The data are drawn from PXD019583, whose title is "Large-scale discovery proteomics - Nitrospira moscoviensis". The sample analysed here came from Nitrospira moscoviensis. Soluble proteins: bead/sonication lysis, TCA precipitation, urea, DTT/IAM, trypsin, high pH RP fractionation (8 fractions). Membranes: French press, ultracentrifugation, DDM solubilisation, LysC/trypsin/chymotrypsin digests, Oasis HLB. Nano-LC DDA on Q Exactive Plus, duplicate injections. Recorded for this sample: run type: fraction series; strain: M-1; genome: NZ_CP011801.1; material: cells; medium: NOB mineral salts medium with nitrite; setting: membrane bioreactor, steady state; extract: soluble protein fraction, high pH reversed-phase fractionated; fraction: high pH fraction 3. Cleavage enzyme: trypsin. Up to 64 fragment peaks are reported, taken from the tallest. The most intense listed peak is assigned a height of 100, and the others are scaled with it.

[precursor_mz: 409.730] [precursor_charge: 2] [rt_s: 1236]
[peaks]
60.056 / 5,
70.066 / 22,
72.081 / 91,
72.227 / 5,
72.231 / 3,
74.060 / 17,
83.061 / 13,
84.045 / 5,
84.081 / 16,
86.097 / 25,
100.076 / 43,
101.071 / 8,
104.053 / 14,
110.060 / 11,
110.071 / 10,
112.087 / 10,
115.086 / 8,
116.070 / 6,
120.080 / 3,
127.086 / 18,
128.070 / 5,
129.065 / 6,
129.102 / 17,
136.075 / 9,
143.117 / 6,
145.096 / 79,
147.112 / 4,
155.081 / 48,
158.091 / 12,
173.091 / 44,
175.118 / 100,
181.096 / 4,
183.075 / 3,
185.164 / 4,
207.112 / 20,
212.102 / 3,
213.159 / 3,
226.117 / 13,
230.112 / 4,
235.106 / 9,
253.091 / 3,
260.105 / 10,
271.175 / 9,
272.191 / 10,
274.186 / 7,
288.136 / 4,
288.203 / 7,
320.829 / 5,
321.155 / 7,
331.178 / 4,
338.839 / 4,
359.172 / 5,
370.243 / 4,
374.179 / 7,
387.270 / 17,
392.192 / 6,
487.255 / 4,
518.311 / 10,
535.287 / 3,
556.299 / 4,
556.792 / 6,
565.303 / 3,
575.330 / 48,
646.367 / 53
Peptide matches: {"ATAGMVIR": "99%"}
Mods: none
Elemental formula: C34H63N11O10S
Bonds covered: 6 of 7
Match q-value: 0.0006
Protein's organism: Nitrospira moscoviensis
Measured neutral mass: 817.445 Da
Stretches of unproven order: A1-T2
Peaks accounted for: 175.118 y1; 72.081 Imm-V; 145.096 a2; 646.367 y6; 575.330 y5; 155.081 b2-H2O; 173.091 b2; 86.097 Imm-L/I; 74.060 Imm-T; 387.270 y3; 104.053 Imm-M; 226.117 b3-H2O; 158.091 y1-NH3; 260.105 int AGM; 518.311 y4; 112.087 Imm-R-NH3; 271.175 y2-NH3; 101.071 int AG-CO; 288.203 y2; 129.065 int AG; 359.172 int AGMV; 230.112 int TAG; 288.136 int GMV; 370.243 y3-NH3; 185.164 int VI-CO; 213.159 int VI; 212.102 int TAG-H2O